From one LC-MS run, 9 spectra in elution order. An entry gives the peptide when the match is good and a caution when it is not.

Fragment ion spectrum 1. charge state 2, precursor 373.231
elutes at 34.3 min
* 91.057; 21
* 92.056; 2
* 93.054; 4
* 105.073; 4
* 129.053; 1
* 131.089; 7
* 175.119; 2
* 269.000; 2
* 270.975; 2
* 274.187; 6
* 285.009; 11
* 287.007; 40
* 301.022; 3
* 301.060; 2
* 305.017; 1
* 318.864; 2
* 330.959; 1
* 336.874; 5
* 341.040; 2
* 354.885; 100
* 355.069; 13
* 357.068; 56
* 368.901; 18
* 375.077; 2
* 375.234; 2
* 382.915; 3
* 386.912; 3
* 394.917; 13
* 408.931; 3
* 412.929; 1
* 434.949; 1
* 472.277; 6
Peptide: IASISVR - 80%
What each peak is: 175.119 y1 | 274.187 y2 | 472.277 b5

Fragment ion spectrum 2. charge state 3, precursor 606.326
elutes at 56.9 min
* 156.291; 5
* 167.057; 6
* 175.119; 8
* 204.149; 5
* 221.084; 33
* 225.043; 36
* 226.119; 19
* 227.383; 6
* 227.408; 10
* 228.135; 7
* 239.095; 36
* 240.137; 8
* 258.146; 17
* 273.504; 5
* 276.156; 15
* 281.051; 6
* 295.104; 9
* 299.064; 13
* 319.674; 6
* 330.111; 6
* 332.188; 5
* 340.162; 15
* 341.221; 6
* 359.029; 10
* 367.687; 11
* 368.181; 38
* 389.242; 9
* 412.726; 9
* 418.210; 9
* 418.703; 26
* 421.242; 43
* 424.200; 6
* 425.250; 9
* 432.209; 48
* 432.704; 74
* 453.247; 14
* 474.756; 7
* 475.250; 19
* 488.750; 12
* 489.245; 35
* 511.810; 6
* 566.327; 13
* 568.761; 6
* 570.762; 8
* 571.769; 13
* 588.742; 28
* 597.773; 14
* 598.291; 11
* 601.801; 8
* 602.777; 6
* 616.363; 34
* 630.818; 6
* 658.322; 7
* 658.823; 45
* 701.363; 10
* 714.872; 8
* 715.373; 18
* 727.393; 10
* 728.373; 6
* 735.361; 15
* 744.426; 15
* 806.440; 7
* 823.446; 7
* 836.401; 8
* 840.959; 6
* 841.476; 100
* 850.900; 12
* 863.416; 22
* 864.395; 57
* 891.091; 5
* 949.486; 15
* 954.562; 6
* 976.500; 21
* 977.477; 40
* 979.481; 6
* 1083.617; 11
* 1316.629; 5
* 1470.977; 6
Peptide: HQRPTNELPQGGIIEK - 99%
Formula: C78H129N25O25
Monoisotopic mass: 1815.9591 Da
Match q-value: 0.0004
What each peak is: 228.135 internal GGI | 258.146 y2-H2O | 276.156 y2 | 340.162 internal PQGG | 341.221 internal GGII | 367.687 b6^2 | 389.242 y3 | 412.726 y8-NH3^2 | 421.242 y8^2 | 432.209 b7^2 | 453.247 internal PQGGI | 488.750 b8^2 | 566.327 internal PQGGII | 616.363 y6 | 658.322 b12^2 | 714.872 b13^2 | 727.393 y7-NH3 | 744.426 y7 | 841.476 y8 | 863.416 b7 | 954.562 y9 | 976.500 b8 | 1083.617 y10

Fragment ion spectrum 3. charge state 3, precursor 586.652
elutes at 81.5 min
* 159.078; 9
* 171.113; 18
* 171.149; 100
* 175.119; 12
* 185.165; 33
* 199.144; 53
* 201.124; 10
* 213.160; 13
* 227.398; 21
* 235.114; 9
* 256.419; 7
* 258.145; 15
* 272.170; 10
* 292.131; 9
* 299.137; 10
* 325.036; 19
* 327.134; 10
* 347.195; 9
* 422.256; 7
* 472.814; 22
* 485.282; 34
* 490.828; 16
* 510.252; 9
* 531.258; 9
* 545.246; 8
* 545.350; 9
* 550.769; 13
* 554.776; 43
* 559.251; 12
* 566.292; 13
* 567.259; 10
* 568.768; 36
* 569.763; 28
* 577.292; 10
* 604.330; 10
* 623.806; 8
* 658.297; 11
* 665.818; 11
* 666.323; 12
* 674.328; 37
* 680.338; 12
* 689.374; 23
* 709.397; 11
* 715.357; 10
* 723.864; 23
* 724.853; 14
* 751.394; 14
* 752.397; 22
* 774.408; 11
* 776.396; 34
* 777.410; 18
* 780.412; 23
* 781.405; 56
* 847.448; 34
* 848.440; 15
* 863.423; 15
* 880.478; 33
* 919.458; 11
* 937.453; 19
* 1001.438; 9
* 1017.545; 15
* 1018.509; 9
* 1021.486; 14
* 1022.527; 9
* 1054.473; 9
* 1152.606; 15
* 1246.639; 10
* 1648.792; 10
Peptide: VVIVTDNHVASLYAEK - 99%
Formula: C79H128N20O25
Monoisotopic mass: 1756.9359 Da
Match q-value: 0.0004
What each peak is: 171.149 a2 | 199.144 b2 | 258.145 y2-H2O | 347.195 y3 | 510.252 y4 | 566.292 y10^2 | 623.806 y11^2 | 665.818 y12-NH3^2 | 666.323 y12-NH3^2 iso1 | 674.328 y12^2 | 715.357 y13-NH3^2 | 723.864 y13^2 | 780.412 y14^2 | 781.405 y7 | 880.478 y8 | 1017.545 y9

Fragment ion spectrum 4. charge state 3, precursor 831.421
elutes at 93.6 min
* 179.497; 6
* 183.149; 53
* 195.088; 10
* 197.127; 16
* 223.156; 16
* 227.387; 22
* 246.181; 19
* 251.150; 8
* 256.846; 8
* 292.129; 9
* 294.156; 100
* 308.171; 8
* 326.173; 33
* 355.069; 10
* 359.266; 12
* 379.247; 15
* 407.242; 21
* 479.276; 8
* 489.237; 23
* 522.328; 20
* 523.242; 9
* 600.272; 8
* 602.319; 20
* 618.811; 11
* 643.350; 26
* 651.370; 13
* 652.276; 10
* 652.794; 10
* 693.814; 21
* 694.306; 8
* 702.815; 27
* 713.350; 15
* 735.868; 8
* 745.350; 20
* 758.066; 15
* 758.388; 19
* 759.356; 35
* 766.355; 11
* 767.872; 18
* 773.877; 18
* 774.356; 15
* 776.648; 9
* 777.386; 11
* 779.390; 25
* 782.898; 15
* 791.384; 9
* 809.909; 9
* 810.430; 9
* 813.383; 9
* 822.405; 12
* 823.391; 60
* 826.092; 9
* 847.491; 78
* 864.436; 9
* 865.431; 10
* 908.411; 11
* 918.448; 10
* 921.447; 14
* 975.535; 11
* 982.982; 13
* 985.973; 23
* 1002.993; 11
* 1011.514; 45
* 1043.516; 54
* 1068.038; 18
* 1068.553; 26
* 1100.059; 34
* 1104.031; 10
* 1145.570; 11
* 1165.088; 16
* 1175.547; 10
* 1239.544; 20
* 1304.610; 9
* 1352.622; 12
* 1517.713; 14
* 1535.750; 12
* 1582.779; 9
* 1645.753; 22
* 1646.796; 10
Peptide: VGHIGM[Oxidation]YRDEETLQPVEYLVK - 99%
Formula: C111H174N28O35S
Monoisotopic mass: 2491.2417 Da
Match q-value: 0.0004
What each peak is: 195.088 internal GH | 197.127 internal PV | 223.156 internal HI-CO | 246.181 y2 | 251.150 internal HI | 294.156 b3 | 308.171 internal GHI | 326.173 internal PVE | 359.266 y3 | 379.247 a4 | 407.242 b4 | 479.276 y8-H2O^2 | 489.237 internal PVEY | 522.328 y4 | 523.242 b9^2 | 602.319 internal PVEYL | 651.370 y5 | 693.814 b12-H2O^2 | 694.306 b12-NH3^2 | 702.815 b12^2 | 759.356 b13^2 | 774.356 b7 | 779.390 y19^3 | 823.391 b14^2 | 847.491 y7 | 921.447 b16^2 | 975.535 y8 | 985.973 b17^2 | 1011.514 y17-CH4SO^2 | 1043.516 y17^2 | 1100.059 y18^2 | 1517.713 b13 | 1645.753 b14

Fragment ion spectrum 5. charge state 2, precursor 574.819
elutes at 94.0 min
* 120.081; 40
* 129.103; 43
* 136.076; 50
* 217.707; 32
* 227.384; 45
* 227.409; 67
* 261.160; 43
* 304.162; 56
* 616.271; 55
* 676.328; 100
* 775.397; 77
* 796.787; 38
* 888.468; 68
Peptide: IFLVASVDER - 90%
Formula: C52H85N13O16
Monoisotopic mass: 1147.6237 Da
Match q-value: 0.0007
What each peak is: 120.081 imm. F | 261.160 b2 | 304.162 y2 | 676.328 y6 | 775.397 y7

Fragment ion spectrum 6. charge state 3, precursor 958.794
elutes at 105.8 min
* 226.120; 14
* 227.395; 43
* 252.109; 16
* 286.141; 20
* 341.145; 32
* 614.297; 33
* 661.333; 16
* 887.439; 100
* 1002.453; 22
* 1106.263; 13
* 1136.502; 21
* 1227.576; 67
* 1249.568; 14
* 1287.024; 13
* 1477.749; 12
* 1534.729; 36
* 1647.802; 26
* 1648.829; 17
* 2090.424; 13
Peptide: GLDISGVTHVYNYDIPQDPESYVHR - 90%
Formula: C128H188N34O42
Monoisotopic mass: 2873.3620 Da
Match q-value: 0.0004
What each peak is: 226.120 internal PQ | 286.141 b3 | 341.145 internal PQD | 614.297 y10^2 | 661.333 y5 | 887.439 y7 | 1002.453 y8 | 1227.576 y10 | 1534.729 b14 | 1647.802 b15

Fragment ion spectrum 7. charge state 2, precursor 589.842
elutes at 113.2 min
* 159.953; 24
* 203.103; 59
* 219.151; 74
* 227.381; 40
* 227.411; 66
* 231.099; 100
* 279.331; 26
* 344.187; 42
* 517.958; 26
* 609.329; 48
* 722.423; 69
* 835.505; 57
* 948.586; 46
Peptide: TELLLYIASR - 90%
Formula: C54H91N13O16
Monoisotopic mass: 1177.6707 Da
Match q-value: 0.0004
What each peak is: 203.103 a2 | 231.099 b2 | 344.187 b3 | 609.329 y5 | 722.423 y6 | 835.505 y7 | 948.586 y8

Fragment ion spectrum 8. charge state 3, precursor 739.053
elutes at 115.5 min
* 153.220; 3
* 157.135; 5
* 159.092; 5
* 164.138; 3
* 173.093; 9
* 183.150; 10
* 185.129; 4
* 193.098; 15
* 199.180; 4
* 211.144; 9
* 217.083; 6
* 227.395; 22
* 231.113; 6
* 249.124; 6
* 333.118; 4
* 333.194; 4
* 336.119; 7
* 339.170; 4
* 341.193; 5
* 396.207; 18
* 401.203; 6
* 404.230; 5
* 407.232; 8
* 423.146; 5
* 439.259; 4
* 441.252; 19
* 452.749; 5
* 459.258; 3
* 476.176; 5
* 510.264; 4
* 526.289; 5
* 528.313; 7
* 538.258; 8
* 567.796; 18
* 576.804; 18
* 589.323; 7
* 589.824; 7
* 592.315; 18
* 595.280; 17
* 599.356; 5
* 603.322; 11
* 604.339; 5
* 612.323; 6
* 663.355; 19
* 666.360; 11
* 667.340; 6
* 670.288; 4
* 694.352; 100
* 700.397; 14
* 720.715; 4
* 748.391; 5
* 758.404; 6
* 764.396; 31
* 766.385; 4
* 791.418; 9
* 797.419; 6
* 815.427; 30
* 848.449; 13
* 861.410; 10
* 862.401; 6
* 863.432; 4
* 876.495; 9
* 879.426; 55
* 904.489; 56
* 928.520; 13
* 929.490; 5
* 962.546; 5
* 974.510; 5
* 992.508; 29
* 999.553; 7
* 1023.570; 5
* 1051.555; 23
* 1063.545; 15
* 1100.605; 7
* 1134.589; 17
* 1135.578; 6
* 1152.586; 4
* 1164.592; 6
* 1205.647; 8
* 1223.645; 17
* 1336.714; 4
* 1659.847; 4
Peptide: SAIEHGVPLFTALDTANAM[Oxidation]LK - 99%
Formula: C98H159N25O31S
Monoisotopic mass: 2214.1355 Da
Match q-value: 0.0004
What each peak is: 157.135 internal AI-CO | 173.093 internal TA | 183.150 internal PL-CO | 185.129 internal AI | 211.144 internal PL | 217.083 internal DT | 231.113 internal FT-H2O | 249.124 internal FT | 396.207 b8^2 | 401.203 b4 | 407.232 y3 | 452.749 b9^2 | 459.258 internal PLFT | 510.264 a5 | 526.289 b10^2 | 528.313 y5-CH4SO | 538.258 b5 | 567.796 b11-H2O^2 | 576.804 b11^2 | 592.315 y5 | 595.280 b6 | 603.322 b12-H2O^2 | 612.323 b12^2 | 663.355 y6 | 666.360 a7 | 694.352 b7 | 700.397 y7-CH4SO | 764.396 y7 | 791.418 b8 | 815.427 y8-CH4SO | 861.410 y8-H2O | 862.401 y8-NH3 | 876.495 a9 | 879.426 y8 | 904.489 b9 | 974.510 y9-H2O | 992.508 y9 | 999.553 y10-CH4SO | 1051.555 b10 | 1063.545 y10 | 1134.589 b11-H2O | 1152.586 b11 | 1164.592 y11 | 1205.647 b12-H2O | 1223.645 b12 | 1336.714 b13

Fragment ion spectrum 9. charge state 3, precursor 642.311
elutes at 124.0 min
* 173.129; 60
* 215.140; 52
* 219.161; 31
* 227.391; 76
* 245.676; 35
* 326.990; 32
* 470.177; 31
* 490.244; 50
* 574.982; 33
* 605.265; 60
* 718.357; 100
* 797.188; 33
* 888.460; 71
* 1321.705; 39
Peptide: AHWDLGEDLGILDWER - 90%
Formula: C87H125N23O27
Monoisotopic mass: 1923.9115 Da
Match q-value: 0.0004
What each peak is: 490.244 y3 | 605.265 y4 | 718.357 y5 | 888.460 y7

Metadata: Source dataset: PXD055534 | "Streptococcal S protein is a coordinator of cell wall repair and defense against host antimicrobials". The material is from Streptococcus pneumoniae D39. The study examines how the conserved streptococcal S protein (Ess) coordinates cell wall repair and modification in Streptococcus pneumoniae. Proteins interacting with the S protein were identified by GFP-Trap pull-down of a GFP-Ess fusion strain compared with a strain expressing GFP alone as a negative control, followed by LC-MS/MS. Cells grown in C+Y to OD600 0.2, detergent lysis and sonication, GFP-Trap pull-down; on-bead miST digestion (deoxycholate, chloroacetamide, Trypsin/LysC), SCX desalting; LC-MS/MS on Orbitrap Exploris 480. enzyme=trypsin. Run on Orbitrap Exploris 480.